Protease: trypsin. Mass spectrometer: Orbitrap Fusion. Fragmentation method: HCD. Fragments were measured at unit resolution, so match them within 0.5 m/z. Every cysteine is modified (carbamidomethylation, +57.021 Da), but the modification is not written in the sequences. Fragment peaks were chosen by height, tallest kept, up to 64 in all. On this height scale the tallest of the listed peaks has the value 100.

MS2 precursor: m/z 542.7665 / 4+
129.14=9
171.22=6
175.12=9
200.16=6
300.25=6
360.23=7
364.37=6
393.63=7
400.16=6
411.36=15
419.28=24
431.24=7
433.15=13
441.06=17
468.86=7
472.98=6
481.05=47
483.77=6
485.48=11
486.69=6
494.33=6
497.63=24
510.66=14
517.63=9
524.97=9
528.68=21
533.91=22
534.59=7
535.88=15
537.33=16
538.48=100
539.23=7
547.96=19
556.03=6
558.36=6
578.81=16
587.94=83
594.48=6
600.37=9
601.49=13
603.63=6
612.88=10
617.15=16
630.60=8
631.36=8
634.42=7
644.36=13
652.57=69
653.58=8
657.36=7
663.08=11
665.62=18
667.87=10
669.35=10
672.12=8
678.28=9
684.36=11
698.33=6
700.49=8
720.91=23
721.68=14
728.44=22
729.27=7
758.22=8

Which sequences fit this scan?
ERNEAQHETELSALRNDR (99%)

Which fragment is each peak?
* 538.48 = p-H2O++++
* 587.94 = y10++
* 652.57 = y11++
* 481.05 = y12+++
* 497.63 = b8++
* 720.91 = y12++
* 728.44 = b6
* 665.62 = b17+++
* 537.33 = y9++
* 433.15 = b7++
* 612.88 = b10++
* 669.35 = b11++
* 600.37 = b5
* 175.12 = y1
* 729.27 = b6 iso1
* 400.16 = b3

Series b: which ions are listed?
b3, b5, b6, b7, b8, b10, b11 and b17.

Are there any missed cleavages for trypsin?
2 found, after R2 and R15.

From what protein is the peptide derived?
Chromosome partitioning protein ParA (KEC54_03885, A0AAX3WK28), residues 290 to 307; the same sequence is also encoded elsewhere (other genes: 2).